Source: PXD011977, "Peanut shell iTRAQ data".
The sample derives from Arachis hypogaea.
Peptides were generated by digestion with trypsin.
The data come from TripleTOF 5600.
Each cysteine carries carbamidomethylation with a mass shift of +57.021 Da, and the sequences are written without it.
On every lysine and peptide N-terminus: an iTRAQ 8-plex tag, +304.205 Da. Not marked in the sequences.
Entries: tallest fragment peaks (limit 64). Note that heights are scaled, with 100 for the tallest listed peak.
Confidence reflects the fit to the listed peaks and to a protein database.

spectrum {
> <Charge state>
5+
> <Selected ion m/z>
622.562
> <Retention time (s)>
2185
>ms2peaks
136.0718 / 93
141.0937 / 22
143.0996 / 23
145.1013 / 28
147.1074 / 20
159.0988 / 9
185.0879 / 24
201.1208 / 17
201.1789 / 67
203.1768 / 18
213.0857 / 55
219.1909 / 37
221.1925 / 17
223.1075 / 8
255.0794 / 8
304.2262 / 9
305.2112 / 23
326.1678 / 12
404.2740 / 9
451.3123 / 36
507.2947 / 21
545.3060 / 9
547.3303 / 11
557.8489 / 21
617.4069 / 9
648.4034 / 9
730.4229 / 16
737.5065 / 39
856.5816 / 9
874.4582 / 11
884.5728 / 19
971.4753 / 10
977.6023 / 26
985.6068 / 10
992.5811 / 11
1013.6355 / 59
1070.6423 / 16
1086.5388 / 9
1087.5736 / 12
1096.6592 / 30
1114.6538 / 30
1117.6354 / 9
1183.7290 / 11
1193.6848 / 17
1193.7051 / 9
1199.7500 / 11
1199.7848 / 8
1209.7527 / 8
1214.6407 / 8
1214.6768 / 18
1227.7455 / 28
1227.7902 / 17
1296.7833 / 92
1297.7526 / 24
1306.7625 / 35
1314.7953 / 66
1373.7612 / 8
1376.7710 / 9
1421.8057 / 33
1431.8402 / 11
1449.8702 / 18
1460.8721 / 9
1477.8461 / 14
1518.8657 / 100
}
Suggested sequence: KFETLSYLPDLTDEQLRK (99%)
Modified residues: only the fixed ones
Theoretical neutral mass: 3107.7635 Da
Explained intensity: 53%
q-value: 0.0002
Protein: Ribulose bisphosphate carboxylase small subunit (rbcS, A0A075M506)
Species: Arachis hypogaea
Neutral mass: 3107.774 Da
Peaks accounted for: int(PD) (213.0857), tag ion (305.2112), int(LPD) (326.1678), y1 (451.3123), b4++ (557.8489), b7-H2O++ (730.4229), b1 (737.5065), a2 (856.5816), b2 (884.5728), y5 (977.6023), b3 (1013.6355), b4-H2O (1096.6592), b4 (1114.6538), y7 (1193.6848), b5-H2O (1209.7527), b5 (1227.7455), b6-H2O (1296.7833), b6-NH3 (1297.7526), y8 (1306.7625), b6 (1314.7953), y9 (1421.8057), b7 (1477.8461), y10 (1518.8657)